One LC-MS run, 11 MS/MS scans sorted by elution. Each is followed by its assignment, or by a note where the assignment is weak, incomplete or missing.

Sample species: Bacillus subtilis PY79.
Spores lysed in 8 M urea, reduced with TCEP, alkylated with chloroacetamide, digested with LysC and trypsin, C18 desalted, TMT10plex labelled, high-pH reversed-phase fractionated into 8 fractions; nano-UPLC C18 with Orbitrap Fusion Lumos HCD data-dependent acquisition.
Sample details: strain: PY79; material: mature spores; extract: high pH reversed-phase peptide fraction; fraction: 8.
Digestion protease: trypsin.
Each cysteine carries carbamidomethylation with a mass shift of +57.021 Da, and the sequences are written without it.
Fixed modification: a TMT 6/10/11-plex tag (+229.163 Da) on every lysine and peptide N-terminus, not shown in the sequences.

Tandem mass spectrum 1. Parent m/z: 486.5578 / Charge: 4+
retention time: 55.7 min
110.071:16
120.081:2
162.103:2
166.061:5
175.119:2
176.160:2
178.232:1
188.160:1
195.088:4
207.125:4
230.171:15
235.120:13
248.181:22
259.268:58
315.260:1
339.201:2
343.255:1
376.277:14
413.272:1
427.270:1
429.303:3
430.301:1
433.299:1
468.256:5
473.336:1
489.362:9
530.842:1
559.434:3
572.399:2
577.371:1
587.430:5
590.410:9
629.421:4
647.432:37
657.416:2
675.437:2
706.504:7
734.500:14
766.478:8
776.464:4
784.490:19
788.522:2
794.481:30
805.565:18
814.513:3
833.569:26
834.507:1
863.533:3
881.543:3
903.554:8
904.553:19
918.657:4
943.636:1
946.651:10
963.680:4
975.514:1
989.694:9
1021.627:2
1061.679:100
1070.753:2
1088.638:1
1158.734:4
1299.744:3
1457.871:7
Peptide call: KFVIDPHGTLK as its M+1 isotope
Assignment confidence: very strong
Competing matches: n/a
Modifications: only the fixed ones; Calculated monoisotopic mass: 1941.2020 Da; Cleavages seen: 10 of 10; From protein: Glutathione-independent formaldehyde dehydrogenase (yycR, Q45604); Precursor neutral mass: 1942.202 Da (M+1 peak); Residues the ladder does not order: none
Peak labels:
110.071 immonium H
120.081 immonium F
195.088 internal-HG
207.125 internal-PH-CO
230.171 whole tag
235.120 internal-PH
376.277 y1
489.362 y2
559.434 a1
572.399 y3-H2O
587.430 b1
590.410 y3
629.421 y4-H2O
647.432 y4
706.504 a2
734.500 b2
766.478 y5-H2O
784.490 y5
833.569 b3
863.533 y6-H2O
881.543 y6
918.657 a4
946.651 b4
1061.679 b5
1158.734 b6

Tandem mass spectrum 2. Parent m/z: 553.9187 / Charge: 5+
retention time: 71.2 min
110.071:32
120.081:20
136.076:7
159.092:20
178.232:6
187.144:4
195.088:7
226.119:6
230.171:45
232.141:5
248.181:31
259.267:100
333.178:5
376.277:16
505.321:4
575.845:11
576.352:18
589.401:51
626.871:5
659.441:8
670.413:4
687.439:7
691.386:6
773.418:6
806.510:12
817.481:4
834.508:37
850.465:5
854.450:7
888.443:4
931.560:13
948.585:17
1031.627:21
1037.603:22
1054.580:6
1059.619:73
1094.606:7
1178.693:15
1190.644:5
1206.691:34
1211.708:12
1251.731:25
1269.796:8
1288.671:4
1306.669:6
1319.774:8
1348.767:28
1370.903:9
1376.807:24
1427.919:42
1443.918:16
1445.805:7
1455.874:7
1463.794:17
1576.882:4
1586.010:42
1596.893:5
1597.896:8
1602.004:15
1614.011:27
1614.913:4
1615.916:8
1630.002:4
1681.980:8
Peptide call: RSTIFPQFIGHTIAVYDGRK as its M+1 isotope
Assignment confidence: very strong
Competing matches: n/a
Modifications: only the fixed ones; Calculated monoisotopic mass: 2763.5590 Da; Cleavages seen: 12 of 19; From protein: Small ribosomal subunit protein uS19 (rpsS, P21476); Precursor neutral mass: 2764.557 Da (M+1 peak); Residues the ladder does not order: R1-I4, A14-D17, G18-R19
Peak labels:
110.071 immonium H
120.081 immonium F
136.076 immonium Y
230.171 whole tag
376.277 y1
575.845 y8++
589.401 y3
659.441 a4
670.413 b4-NH3
687.439 b4
806.510 a5
817.481 b5-NH3
834.508 b5
850.465 y5-NH3
931.560 b6
1031.627 a7
1037.603 y7
1059.619 b7
1178.693 a8
1206.691 b8
1251.731 y9
1319.774 b9
1376.807 b10
1445.805 y11
1596.893 b12-H2O
1597.896 b12-H2O 13C
1614.913 b12
1615.916 b12 13C

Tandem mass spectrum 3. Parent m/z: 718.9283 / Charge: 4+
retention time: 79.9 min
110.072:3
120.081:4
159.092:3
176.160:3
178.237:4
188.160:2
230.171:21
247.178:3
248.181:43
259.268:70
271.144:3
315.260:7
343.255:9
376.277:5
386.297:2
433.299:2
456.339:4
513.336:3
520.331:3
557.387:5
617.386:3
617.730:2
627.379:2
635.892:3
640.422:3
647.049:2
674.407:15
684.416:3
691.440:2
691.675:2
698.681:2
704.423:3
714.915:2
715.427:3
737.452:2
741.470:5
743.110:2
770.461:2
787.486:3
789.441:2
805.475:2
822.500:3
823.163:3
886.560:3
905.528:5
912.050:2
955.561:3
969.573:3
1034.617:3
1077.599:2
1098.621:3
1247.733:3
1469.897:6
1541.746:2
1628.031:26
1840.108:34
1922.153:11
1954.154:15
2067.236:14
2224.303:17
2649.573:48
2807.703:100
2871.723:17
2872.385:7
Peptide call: ILTM[+15.9949]TINPDKIRDVIGPSGK as its M+1 isotope
Assignment confidence: weak
Competing matches: ILTM[+15.9949]TIN[+0.9840]PDKIRDVIGPSGK, weak
From protein: Polyribonucleotide nucleotidyltransferase (pnp, P50849); Precursor neutral mass: 2871.684 Da (M+1 peak)
Peak labels, taking the likeliest candidate:
230.171 whole tag
315.260 a1
343.255 b1
376.277 y1
433.299 y2
456.339 b2
520.331 y3
557.387 b3
617.386 y4
627.379 y10-NH3++
635.892 y10++
640.422 b4-CH4SO
674.407 y5
704.423 b4
741.470 b5-CH4SO
770.461 y6-NH3
787.486 y6
805.475 b5
886.560 y7
912.050 y13-NH3++
1628.031 y11
1840.108 y13
1922.153 b13-CH4SO
1954.154 y14
2067.236 y15

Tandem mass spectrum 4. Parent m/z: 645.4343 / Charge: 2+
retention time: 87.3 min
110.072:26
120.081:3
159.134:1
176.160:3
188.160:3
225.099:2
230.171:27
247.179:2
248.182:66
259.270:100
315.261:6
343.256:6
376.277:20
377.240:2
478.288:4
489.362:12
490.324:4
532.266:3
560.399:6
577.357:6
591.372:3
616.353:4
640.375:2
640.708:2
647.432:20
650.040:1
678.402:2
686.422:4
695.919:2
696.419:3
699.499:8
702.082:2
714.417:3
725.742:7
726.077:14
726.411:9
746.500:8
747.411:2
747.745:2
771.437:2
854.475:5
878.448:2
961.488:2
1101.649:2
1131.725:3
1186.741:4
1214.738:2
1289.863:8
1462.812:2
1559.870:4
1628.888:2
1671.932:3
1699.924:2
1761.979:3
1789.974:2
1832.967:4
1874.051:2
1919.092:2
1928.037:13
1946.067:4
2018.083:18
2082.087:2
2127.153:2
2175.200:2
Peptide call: FTIPLIK
Assignment confidence: weak
Competing matches: n/a
Precursor neutral mass: 1288.854 Da
Peak labels:
120.081 immonium F
230.171 whole tag
376.277 y1
377.240 b1
478.288 b2
489.362 y2
591.372 b3
699.499 y4
1289.863 p

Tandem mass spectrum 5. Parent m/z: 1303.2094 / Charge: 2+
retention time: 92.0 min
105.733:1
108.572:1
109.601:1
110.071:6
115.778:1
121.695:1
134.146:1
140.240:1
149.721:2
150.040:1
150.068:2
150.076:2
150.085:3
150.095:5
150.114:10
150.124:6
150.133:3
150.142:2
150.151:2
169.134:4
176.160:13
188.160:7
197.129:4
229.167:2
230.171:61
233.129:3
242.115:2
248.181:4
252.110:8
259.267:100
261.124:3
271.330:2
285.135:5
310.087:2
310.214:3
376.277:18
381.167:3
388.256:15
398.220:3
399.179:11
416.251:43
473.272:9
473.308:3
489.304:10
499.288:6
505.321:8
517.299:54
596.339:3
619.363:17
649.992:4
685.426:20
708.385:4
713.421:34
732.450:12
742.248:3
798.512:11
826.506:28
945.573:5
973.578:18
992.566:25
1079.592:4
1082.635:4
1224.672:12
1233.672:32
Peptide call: WTPVLFHNFPGSPYLNEK as its M+1 isotope
Assignment confidence: very strong
Competing matches: n/a
Modifications: only the fixed ones; Calculated monoisotopic mass: 2603.3942 Da; Cleavages seen: 13 of 17; From protein: Putative sporulation hydrolase CotR (cotR, O06996); Precursor neutral mass: 2604.404 Da (M+1 peak); Residues the ladder does not order: P3-V4, H7-N8, P10-G11, P13-Y14
Peak labels:
110.071 immonium H
169.134 internal-PV-CO
197.129 internal-PV
230.171 whole tag
233.129 internal-PY-CO
242.115 internal-PGS
252.110 internal-HN
261.124 internal-PY
285.135 internal-FH
310.214 internal-PVL
376.277 y1
388.256 a1
398.220 internal-LFH
399.179 internal-FHN
416.251 b1
489.304 a2
499.288 b2-H2O
505.321 y2
517.299 b2
596.339 b3-H2O
619.363 y3
685.426 a4
708.385 internal-PVLFHN
713.421 b4
732.450 y4
798.512 a5
826.506 b5
945.573 a6
973.578 b6
992.566 y6
1079.592 y7
1224.672 b8
1233.672 y9

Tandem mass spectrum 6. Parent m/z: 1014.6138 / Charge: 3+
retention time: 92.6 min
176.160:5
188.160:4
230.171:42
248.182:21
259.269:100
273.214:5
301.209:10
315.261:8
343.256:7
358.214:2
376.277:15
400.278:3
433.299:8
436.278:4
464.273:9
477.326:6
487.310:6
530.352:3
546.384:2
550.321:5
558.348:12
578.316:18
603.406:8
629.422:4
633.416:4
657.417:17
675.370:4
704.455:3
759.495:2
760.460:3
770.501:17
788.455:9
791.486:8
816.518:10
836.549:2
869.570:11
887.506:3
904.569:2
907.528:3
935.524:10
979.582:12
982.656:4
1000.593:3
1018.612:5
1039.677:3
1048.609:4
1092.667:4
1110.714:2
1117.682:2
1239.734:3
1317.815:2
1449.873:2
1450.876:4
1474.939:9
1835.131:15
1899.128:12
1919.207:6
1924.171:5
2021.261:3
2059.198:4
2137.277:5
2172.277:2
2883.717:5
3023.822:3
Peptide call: LGSAVIVLGAVQNDKVNISAGVTK as its M+1 isotope
Assignment confidence: very strong
Competing matches: n/a
Modifications: only the fixed ones; Calculated monoisotopic mass: 3039.8265 Da; Cleavages seen: 19 of 23; From protein: Alanine--tRNA ligase (alaS, O34526); Precursor neutral mass: 3040.820 Da (M+1 peak); Residues the ladder does not order: V11-D14, G21-V22
Peak labels:
230.171 whole tag
315.261 a1
343.256 b1
376.277 y1
400.278 b2
477.326 y2
487.310 b3
530.352 a4
558.348 b4
629.422 a5
633.416 y4
657.417 b5
704.455 y5
770.501 b6
791.486 y6
869.570 b7
904.569 y7
907.528 y13-H2O++
982.656 b8
1018.612 y8
1039.677 b9
1110.714 b10
1117.682 y9
1474.939 y10
1924.171 b15
2059.198 y16
2137.277 b17
2172.277 y17

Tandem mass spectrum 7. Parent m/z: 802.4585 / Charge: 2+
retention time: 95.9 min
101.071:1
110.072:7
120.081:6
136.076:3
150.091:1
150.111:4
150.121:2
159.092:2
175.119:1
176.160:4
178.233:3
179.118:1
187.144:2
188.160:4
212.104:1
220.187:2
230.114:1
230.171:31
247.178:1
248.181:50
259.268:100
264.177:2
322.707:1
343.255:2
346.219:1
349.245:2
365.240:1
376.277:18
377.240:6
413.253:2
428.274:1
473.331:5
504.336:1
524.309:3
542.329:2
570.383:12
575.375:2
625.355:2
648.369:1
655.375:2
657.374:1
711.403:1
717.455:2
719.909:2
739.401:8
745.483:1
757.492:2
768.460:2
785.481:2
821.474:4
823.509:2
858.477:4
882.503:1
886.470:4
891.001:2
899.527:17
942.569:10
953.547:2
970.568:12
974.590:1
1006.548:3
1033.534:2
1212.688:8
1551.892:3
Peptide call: FFTNFFPPK as its M+1 isotope
Assignment confidence: very strong
Competing matches: n/a
Modifications: only the fixed ones; Calculated monoisotopic mass: 1601.9012 Da; Cleavages seen: 8 of 8; From protein: HTH-type transcriptional repressor GbsR (gbsR, P71015); Precursor neutral mass: 1602.902 Da (M+1 peak); Residues the ladder does not order: none
Peak labels:
120.081 immonium F
230.171 whole tag
349.245 a1
376.277 y1
377.240 b1
473.331 y2
524.309 b2
570.383 y3
625.355 b3
711.403 a4
717.455 y4
739.401 b4
858.477 a5
886.470 b5
1033.534 b6

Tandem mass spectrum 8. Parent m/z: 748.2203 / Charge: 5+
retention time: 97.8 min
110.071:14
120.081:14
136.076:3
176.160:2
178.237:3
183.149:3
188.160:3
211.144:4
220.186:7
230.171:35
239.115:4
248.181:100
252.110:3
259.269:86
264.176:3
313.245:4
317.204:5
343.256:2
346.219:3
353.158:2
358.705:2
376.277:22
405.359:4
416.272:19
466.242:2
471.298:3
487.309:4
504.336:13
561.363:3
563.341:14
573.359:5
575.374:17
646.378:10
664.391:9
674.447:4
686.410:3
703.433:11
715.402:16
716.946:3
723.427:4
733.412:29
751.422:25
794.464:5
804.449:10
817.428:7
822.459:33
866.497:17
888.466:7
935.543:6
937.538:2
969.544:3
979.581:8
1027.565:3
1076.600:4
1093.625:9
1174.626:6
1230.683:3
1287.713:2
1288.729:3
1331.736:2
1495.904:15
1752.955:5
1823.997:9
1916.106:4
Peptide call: SVFTSALANETN[+0.9840]KPIFLITHNLYQAQK
Assignment confidence: weak
Competing matches: SVFTSALAN[+0.9840]ETNKPIFLITHNLYQAQK, weak; SVFTSALANETNKPIFLITHNLYQAQK as its M+1 isotope, very weak
From protein: Transcription-repair-coupling factor (mfd, P37474); Precursor neutral mass: 3736.065 Da
Peak labels, taking the likeliest candidate:
110.071 immonium H
120.081 immonium F
136.076 immonium Y
183.149 internal-PI-CO
211.144 internal-PI
230.171 whole tag
239.115 internal-TH
252.110 internal-HN
317.204 b1
353.158 internal-THN
376.277 y1
416.272 b2
466.242 internal-ITHN
471.298 internal-PIFL
487.309 y2-NH3
504.336 y2
563.341 b3
575.374 y3
646.378 b4-H2O
664.391 b4
686.410 y4-NH3
703.433 y4
723.427 a5
733.412 b5-H2O
751.422 b5
794.464 a6
804.449 b6-H2O
822.459 b6
866.497 y5
935.543 b7
979.581 y6
1076.600 y7-NH3
1093.625 y7
1230.683 y8
1331.736 y9

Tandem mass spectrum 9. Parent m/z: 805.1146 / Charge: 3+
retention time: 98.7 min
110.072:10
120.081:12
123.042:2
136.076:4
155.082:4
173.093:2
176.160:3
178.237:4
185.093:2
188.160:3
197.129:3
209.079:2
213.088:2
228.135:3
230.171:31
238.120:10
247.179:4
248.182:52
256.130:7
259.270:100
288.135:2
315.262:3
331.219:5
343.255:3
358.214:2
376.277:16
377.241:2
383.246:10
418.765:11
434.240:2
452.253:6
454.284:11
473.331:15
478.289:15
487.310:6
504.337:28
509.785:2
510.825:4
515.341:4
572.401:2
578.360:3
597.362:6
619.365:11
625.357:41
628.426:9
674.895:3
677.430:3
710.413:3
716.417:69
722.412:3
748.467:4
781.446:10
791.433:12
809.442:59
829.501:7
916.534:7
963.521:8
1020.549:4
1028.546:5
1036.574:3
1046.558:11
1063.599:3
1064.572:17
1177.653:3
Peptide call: TFFPSPGTITAFSLPDQK as its M+1 isotope
Assignment confidence: very strong
Competing matches: n/a
Modifications: only the fixed ones; Calculated monoisotopic mass: 2411.3142 Da; Cleavages seen: 15 of 17; From protein: Biotin carboxylase 2 (accC2, O34544); Precursor neutral mass: 2412.322 Da (M+1 peak); Residues the ladder does not order: P6-G7, T10-A11
Peak labels:
120.081 immonium F
155.082 internal-PG
173.093 internal-TA
185.093 internal-PS
213.088 internal-PD
230.171 whole tag
238.120 internal-PGT-H2O
256.130 internal-PGT
331.219 b1
376.277 y1
478.289 b2
487.310 y2-NH3
504.337 y2
597.362 a3
619.365 y3
625.357 b3
674.895 y10++
716.417 y4
722.412 b4
781.446 a5
791.433 b5-H2O
809.442 b5
829.501 y5
916.534 y6
963.521 b7
1036.574 a8
1046.558 b8-H2O
1063.599 y7
1064.572 b8
1177.653 b9

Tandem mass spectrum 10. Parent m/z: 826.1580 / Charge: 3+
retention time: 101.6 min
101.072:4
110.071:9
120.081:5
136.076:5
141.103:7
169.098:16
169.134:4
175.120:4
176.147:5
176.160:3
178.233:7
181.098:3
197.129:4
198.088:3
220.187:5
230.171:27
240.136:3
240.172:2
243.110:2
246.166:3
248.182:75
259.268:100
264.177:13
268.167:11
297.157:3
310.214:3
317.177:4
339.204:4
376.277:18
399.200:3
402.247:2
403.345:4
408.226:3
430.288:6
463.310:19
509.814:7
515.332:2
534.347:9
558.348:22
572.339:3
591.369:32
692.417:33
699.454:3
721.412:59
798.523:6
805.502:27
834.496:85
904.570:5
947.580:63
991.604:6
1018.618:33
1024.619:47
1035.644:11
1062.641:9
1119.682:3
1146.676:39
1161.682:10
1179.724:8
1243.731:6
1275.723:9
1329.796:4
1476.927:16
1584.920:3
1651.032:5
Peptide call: SLQYLLAQPAVASVITGASK as its M+1 isotope
Assignment confidence: very strong
Competing matches: n/a
Modifications: only the fixed ones; Calculated monoisotopic mass: 2474.4514 Da; Cleavages seen: 17 of 19; From protein: Uncharacterized oxidoreductase YqkF (yqkF, P54569); Precursor neutral mass: 2475.452 Da (M+1 peak); Residues the ladder does not order: S1-L2, A10-V11
Peak labels:
101.072 immonium Q
136.076 immonium Y
141.103 internal-PA-CO
169.098 internal-PA
230.171 whole tag
268.167 internal-PAV
297.157 internal-AQP
339.204 internal-PAVA
376.277 y1
430.288 b2
463.310 y2
534.347 y3
558.348 b3
591.369 y4
692.417 y5
721.412 b4
805.502 y6
834.496 b5
904.570 y7
947.580 b6
991.604 y8
1018.618 b7
1062.641 y9
1146.676 b8
1243.731 b9
1329.796 y12

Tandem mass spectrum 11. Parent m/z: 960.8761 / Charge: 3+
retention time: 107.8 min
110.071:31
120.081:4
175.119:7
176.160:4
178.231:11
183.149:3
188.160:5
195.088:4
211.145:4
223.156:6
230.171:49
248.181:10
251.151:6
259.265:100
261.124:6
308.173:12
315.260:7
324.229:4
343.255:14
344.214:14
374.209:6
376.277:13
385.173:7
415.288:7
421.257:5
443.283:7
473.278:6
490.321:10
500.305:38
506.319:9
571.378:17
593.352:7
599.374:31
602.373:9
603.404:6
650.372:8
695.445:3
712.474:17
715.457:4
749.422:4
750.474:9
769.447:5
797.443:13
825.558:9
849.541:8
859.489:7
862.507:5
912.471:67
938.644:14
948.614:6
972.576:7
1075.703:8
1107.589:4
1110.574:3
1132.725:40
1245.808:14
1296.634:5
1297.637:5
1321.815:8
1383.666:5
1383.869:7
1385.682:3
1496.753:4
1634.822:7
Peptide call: LYSGFDPTADSLHIGHLLPILTLR as its M+2 isotope
Assignment confidence: very strong
Competing matches: n/a
Modifications: only the fixed ones; Calculated monoisotopic mass: 2877.5956 Da; Cleavages seen: 17 of 23; From protein: Tyrosine--tRNA ligase 1 (tyrS1, P22326); Precursor neutral mass: 2879.606 Da (M+2 peak); Residues the ladder does not order: P7-T8, A9-D10, P19-L23
Peak labels:
110.071 immonium H
120.081 immonium F
175.119 y1
230.171 whole tag
308.173 internal-HIG
315.260 a1
324.229 internal-LLP
343.255 b1
385.173 internal-DPTA
421.257 internal-LHIG
506.319 b2
593.352 b3
650.372 b4
695.445 y6-NH3
712.474 y6
769.447 a5
797.443 b5
825.558 y7
912.471 b6
938.644 y8
1075.703 y9
1110.574 b8
1132.725 y10
1245.808 y11
1296.634 b10
1297.637 b10 13C
1383.666 b11
1496.753 b12